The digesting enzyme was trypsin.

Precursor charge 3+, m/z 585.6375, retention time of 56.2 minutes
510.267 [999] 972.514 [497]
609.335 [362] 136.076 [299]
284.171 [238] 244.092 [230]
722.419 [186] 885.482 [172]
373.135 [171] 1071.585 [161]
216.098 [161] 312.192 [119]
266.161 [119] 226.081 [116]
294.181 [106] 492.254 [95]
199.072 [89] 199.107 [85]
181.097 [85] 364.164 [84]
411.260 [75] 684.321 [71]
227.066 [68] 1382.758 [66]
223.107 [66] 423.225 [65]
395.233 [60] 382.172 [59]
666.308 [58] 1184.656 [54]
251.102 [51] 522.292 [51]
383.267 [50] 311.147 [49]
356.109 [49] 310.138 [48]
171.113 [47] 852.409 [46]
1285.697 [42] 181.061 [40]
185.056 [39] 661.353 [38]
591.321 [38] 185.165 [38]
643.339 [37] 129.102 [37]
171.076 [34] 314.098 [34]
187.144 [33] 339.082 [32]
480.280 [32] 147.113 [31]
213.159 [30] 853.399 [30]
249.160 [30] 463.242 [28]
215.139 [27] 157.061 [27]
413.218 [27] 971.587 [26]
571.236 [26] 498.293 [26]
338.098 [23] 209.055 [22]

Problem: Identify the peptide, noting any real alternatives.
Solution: NEEPTLVSYIVPEHK, probability 99%

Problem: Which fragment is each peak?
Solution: 510.267 y4 | 972.514 y8 | 609.335 y5 | 136.076 imm Y | 284.171 y2 | 244.092 b2 | 722.419 y6 | 885.482 y7 | 373.135 b3 | 1071.585 y9 | 216.098 a2 | 312.192 PTL internal | 266.161 y2-H2O | 226.081 b2-H2O | 294.181 PTL-H2O internal | 492.254 y4-H2O | 199.107 PT internal | 181.097 PT-H2O internal | 364.164 PEH internal | 411.260 PTLV internal | 684.321 b6 | 227.066 b2-NH3 | 1382.758 y12 | 223.107 SY-CO internal | 666.308 b6-H2O | 1184.656 y10 | 251.102 SY internal | 356.109 b3-NH3 | 171.113 PT-CO internal | 852.409 b8-H2O | 661.353 PTLVSY internal | 591.321 y5-H2O | 185.165 LV-CO internal | 129.102 y1-H2O | 187.144 TL-CO internal | 147.113 y1 | 213.159 LV internal | 853.399 b8-NH3 | 215.139 TL internal | 413.218 y3 | 571.236 b5 | 498.293 PTLVS internal

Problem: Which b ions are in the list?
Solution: b2, b3, b5 and b6.

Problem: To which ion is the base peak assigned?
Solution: m/z 510.267 corresponds to y4, i.e. the last 4 residues (PEHK), charge 1+.